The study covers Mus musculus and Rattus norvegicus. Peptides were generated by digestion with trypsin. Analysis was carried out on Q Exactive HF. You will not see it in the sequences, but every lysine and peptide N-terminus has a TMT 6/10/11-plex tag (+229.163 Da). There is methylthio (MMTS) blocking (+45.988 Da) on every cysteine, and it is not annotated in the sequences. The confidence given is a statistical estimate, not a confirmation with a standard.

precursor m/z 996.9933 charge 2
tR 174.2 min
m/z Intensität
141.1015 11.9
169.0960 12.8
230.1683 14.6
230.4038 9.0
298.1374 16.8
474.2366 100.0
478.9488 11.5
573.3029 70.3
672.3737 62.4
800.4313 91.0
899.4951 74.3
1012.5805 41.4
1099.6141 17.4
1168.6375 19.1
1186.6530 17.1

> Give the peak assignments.
474.2366 b2, 800.4313 b5, 899.4951 b6, 573.3029 b3, 672.3737 b4, 1012.5805 b7, 1168.6375 b9-H2O, 1099.6141 b8, 1186.6530 b9, 298.1374 internal PAE, 230.1683 whole tag, 169.0960 internal PA, 141.1015 internal PA-CO

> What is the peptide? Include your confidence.
1. EDVVQVLSSPAEGCSVV (confident, 99%)